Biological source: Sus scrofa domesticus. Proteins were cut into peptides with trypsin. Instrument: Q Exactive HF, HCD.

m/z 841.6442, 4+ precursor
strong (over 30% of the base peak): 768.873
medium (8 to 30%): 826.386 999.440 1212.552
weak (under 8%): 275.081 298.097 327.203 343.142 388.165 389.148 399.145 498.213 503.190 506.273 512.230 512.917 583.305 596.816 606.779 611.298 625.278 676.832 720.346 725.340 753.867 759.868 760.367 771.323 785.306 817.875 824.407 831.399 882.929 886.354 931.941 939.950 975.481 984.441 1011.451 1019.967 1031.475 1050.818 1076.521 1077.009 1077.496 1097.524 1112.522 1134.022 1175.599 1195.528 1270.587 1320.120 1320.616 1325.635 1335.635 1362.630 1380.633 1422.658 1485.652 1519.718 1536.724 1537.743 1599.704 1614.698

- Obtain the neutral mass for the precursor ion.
  3362.548 Da, where the mass equals 4 times (m/z − 1.00728).

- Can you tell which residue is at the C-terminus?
  Arginine, written R.

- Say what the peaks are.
  y4 (506.27); y10^2 (596.82); y11^2 (676.83); y12^2 (720.35); y13^2 (768.87); y13^3 (512.92); y14^2 (826.39); y15^2 (882.93); y16^2 (939.95); y17^2 (1019.97); y19^2 (1134.02); y21^2 (1270.59); y22^2 (1320.12); y26^3 (1050.82); b3 (327.20); b6 (725.34); b7 (824.41); b8 (984.44); b9 (1097.52); b10 (1212.55); b10^2 (606.78); b11 (1325.64); b13 (1599.70); y8-17 (975.48); y10-17 (1175.60); y11-17 (1335.64); y12-17 (1422.66); y13-17 (1519.72); y13-18^2 (759.87); y13-17^2 (760.37); y14-17^2 (817.88); y17-17^2 (1011.45); b10-17 (1195.53); internal C(cam)N (275.08); internal C(cam)H (298.10); internal IC(cam)N (388.17); internal C(cam)LD (389.15); internal TC(cam)H (399.15); internal TC(cam)HV (498.21); internal DIC(cam)N (503.19); internal LTC(cam)H (512.23); y22^2+i (1320.62)

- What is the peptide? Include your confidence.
  NVLTC(cam)HVC(cam)LDIC(cam)NIDPSC(cam)SLGSWRPSFR
Estimated confidence: 99%